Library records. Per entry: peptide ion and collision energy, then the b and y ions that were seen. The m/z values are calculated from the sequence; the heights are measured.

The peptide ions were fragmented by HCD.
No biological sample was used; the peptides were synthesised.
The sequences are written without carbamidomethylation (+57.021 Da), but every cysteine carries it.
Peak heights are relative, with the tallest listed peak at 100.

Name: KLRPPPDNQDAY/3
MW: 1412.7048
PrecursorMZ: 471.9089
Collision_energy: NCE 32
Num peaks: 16
182.081 100 y1
242.186 2 b2
253.118 9 y2
296.700 6 b5 2+
345.227 4 b6 2+
398.287 31 b3
402.740 18 b7 2+
459.761 33 b8 2+
495.340 2 b4
523.791 24 b9 2+
581.304 55 b10 2+
592.393 4 b5
616.823 18 b11 2+
689.446 2 b6
804.473 16 b7
918.516 8 b8

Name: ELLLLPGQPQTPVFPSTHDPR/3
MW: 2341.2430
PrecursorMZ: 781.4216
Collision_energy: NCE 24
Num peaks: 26
175.119 1 y1
243.134 12 b2
272.172 35 y2
356.218 22 b3
387.199 1 y3
405.199 1 y7 2+
469.302 26 b4
478.733 1 y8 2+
576.793 1 y10 2+
582.386 12 b5
627.317 1 y11 2+
679.439 1 b6
739.873 11 y13 2+
803.902 1 y14 2+
809.390 5 y7
832.413 2 y15 2+
864.519 1 b8
880.939 100 y16 2+
937.481 18 y17 2+
956.458 2 y8
994.023 7 y18 2+
1050.565 3 y19 2+
1055.527 1 y9
1152.580 6 y10
1253.627 2 y11
1478.739 3 y13

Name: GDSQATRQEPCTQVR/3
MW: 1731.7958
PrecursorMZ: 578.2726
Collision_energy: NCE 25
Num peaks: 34
173.056 10 b2
175.119 2 y1
252.150 1 y4 2+
260.088 5 b3
274.187 2 y2
332.166 1 y5 2+
358.670 1 b7 2+
380.692 47 y6 2+
388.146 3 b4
402.246 3 y3
422.699 4 b8 2+
445.213 1 y7 2+
459.183 4 b5
487.220 16 b9 2+
503.294 9 y4
509.243 8 y8 2+
535.747 2 b10 2+
560.231 1 b6
587.293 13 y9 2+
615.762 1 b11 2+
637.817 45 y10 2+
663.324 8 y5
666.286 1 b12 2+
673.336 100 y11 2+
716.332 4 b7
730.315 1 b13 2+
737.365 20 y12 2+
760.377 67 y6
779.849 1 b14 2+
780.881 26 y13 2+
844.391 4 b8
889.420 3 y7
973.433 14 b9
1017.478 2 y8

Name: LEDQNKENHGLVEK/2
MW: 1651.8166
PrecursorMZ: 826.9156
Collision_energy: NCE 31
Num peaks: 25
147.113 25 y1
243.134 34 b2
276.155 55 y2
375.224 38 y3
488.308 6 y4
545.329 36 y5
583.265 37 b10 2+
639.807 69 b11 2+
648.339 24 y11 2+
682.388 23 y6
689.341 28 b12 2+
705.852 100 y12 2+
728.357 5 b6
753.863 49 b13 2+
770.374 23 y13 2+
796.431 24 y7
857.400 11 b7
925.474 38 y8
971.443 9 b8
1053.569 21 y9
1108.502 18 b9
1167.612 26 y10
1278.607 27 b11
1377.676 23 b12
1410.697 8 y12

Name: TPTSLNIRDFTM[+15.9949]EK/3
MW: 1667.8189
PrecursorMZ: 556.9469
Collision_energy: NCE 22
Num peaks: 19
147.113 2 y1
199.108 27 b2
276.155 1 y2
300.155 2 b3
387.187 1 b4
442.253 1 b8 2+
499.767 2 b9 2+
500.271 1 b5
528.263 2 y8 2+
585.285 6 y9 2+
623.825 1 b11 2+
641.827 14 y10 2+
671.307 1 y5
685.343 35 y11 2+
697.343 2 b12 2+
735.867 100 y12 2+
761.864 3 b13 2+
784.393 20 y13 2+
786.334 1 y6

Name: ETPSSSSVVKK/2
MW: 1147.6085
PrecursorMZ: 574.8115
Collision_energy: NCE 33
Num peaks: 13
147.113 8 y1
231.098 8 b2
275.208 8 y2
374.276 4 y3
411.240 2 y8 2+
459.766 100 y9 2+
473.345 2 y4
510.290 5 y10 2+
560.377 3 y5
647.409 8 y6
734.441 20 y7
821.473 31 y8
918.525 42 y9

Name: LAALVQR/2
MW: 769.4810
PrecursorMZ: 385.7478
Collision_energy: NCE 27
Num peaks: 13
175.119 8 y1
185.128 47 b2
256.166 16 b3
258.169 2 y4 2+
293.687 1 y5 2+
303.178 8 y2
329.206 1 y6 2+
369.250 1 b4
402.246 32 y3
468.318 1 b5
515.330 26 y4
586.367 100 y5
657.404 46 y6

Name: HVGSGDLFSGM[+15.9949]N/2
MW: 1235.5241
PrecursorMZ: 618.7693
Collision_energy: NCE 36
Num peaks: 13
133.061 47 y1
237.135 60 b2
280.096 45 y2
294.156 6 b3
337.118 12 y3
381.188 7 b4
424.150 11 y4
438.210 6 b5
553.237 62 b6
666.321 100 b7
813.389 24 b8
900.421 9 b9
957.442 33 b10

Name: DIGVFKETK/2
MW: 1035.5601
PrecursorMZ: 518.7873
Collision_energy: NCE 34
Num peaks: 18
147.113 8 y1
229.118 30 b2
248.160 24 y2
286.140 36 b3
326.687 6 y5 2+
376.221 3 y6 2+
377.203 13 y3
385.208 5 b4
404.732 26 y7 2+
461.274 9 y8 2+
505.298 17 y4
532.277 2 b5
652.366 51 y5
660.372 1 b6
751.435 11 y6
789.414 6 b7
808.456 100 y7
890.462 1 b8

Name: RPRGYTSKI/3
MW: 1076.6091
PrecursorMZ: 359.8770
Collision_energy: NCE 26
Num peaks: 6
132.102 23 y1
205.635 2 b3 2+
260.197 3 y2
366.201 7 b6 2+
409.717 29 b7 2+
473.764 100 b8 2+